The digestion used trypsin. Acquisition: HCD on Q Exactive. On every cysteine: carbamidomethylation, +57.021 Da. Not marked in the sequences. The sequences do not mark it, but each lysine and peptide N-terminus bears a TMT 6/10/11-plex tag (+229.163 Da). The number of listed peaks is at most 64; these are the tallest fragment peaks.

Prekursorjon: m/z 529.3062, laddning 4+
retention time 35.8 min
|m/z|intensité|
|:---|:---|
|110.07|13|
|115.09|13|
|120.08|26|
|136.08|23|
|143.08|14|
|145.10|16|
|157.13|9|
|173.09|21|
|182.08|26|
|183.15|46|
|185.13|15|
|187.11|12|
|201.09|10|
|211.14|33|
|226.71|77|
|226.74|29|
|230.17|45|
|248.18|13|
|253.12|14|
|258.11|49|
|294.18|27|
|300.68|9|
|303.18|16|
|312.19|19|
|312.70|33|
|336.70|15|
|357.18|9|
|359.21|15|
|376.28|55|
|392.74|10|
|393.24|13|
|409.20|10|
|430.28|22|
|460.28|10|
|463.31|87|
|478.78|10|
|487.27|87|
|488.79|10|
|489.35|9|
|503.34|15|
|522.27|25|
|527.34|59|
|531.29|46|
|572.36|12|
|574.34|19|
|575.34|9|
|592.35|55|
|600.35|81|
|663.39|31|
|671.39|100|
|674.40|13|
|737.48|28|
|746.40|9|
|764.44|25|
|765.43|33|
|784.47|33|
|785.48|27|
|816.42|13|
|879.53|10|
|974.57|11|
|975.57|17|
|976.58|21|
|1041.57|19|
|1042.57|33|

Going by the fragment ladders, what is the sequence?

The precursor at m/z 529.3062, charge 4+, has a neutral mass of 2113.196 Da.

y series, reading in from the C-terminus, initial value water plus a proton (19.018):
y1 376.28: +357.26 = K(+229.16)
y2 463.31: +87.03 = S
y3 592.35: +129.04 = E
y4 663.39: +71.04 = A
y5 764.44: +101.05 = T
y7 974.57: +210.13 = a gap, perhaps L/I + P
Mass difference, last y ion to MH+: 1139.63 = a gap of unknown composition

b ions read from the N-terminal end; the starting point is a proton (1.007):
b1 359.21: +358.20 = E with the terminal +229.16
b2 487.27: +128.06 = Q
b3 600.35: +113.08 = L/I
b4 671.39: +71.04 = A
b5 784.47: +113.08 = L/I
b ion 1041.57: +257.10 = a gap, perhaps A + W, or C(+57.02) + P, or E + Q

Between the cleavages of b 1041.57 and y 974.57, by the precursor mass: 99.07 = V

From these steps alone: EQLAL[gap 257.10]V[gap 210.13]TAESK. Mass does not tell L from I, so L stands for either.

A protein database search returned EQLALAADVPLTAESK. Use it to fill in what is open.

257.10: AAD, 257.101 by calculation
210.13: PL, 210.137 by calculation
The peptide's calculated mass is 2113.204 Da.

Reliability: confident, 99%
Annotated peaks:
- intact tag, 230.17
- internal AAD, 258.11
- internal PLT-H2O, 294.18
- internal PLT, 312.19
- internal AADV, 357.18
- b1, 359.21
- y1, 376.28
- y2, 463.31
- y7-H2O++, 478.78
- b2, 487.27
- a3, 572.36
- y3-H2O, 574.34
- y3-H2O M+1, 575.34
- y3, 592.35
- b3, 600.35
- y4, 663.39
- b4, 671.39
- y5, 764.44
- b5, 784.47
- b5 M+1, 785.48
- y7, 974.57
- b8, 1041.57